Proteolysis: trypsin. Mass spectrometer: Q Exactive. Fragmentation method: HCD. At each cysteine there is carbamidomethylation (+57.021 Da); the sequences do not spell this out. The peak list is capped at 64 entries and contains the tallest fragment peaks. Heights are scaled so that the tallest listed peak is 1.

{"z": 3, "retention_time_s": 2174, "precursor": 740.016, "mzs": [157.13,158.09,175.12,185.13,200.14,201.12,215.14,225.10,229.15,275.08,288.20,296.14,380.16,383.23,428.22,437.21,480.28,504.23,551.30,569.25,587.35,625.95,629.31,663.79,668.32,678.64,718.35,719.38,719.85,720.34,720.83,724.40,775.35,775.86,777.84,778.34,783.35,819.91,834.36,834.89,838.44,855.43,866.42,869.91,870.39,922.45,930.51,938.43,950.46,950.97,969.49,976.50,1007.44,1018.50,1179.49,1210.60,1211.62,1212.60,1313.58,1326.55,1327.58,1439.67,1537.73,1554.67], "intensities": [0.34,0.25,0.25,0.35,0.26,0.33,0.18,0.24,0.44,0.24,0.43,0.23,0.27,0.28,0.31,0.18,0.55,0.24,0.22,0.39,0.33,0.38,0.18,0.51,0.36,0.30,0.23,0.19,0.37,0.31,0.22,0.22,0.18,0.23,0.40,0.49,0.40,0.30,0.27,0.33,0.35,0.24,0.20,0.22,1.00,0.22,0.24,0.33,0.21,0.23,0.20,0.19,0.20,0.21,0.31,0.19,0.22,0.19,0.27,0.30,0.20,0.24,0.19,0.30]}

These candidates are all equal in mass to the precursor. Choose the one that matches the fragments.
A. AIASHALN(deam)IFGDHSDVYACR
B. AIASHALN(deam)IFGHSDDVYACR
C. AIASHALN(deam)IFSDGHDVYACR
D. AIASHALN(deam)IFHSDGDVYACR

It is A, AIASHALN(deam)IFGDHSDVYACR. b and y ions that find a matching peak: 20 for A, 16 for B, 16 for C and 16 for D.

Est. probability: 0.90
Assigned peaks:
157.13  a2
158.09  y1-NH3
175.12  y1
185.13  b2
296.14  internal-ASH
437.21  internal-HALN(deam)
504.23  y8++
551.30  b6
569.25  y4
663.79  y11++
668.32  y5
678.64  y18+++
718.35  b14++
775.86  b15++
777.84  y13++
778.34  y13++ M+1
783.35  y6
834.36  y14++
869.91  y15++
870.39  y7
938.43  y16++
1007.44  y8
1179.49  y10
1211.62  b12
1326.55  y11
1554.67  y13